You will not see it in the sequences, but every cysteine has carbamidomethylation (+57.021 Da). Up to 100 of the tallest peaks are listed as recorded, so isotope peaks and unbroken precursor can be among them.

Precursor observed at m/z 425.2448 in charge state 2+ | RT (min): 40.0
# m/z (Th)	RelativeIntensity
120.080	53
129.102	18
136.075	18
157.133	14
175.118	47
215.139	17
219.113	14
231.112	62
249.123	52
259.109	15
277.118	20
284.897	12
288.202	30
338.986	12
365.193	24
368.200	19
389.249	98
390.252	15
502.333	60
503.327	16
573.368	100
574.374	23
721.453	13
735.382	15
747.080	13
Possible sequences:
1) EFALTIR, probability 99%
Calculated mass: 848.4756 Da | Precursor mass error: -0.7 ppm | Explained intensity: 70% | Protein: Tyrosine protein-kinase src-1 (src-1, G5EE56) | Residues: 173-179 | Organism: Caenorhabditis elegans | Residues whose order the peaks leave open: E1-F2
Annotated peaks:
* 120.080 = Imm-F
* 175.118 = y1
* 215.139 = internal LT
* 219.113 = internal FA
* 249.123 = a2
* 259.109 = b2-H2O
* 277.118 = b2
* 288.202 = y2
* 389.249 = y3
* 390.252 = y3 13C
* 502.333 = y4
* 573.368 = y5
* 574.374 = y5 13C

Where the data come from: organism=Caenorhabditis elegans. Sample details: material: embryos; treatment: heat stress (26 °C); extract: GFP-Trap immunoprecipitation. Protease used: trypsin. The spectra come from Orbitrap Exploris 480, and fragmentation was by HCD.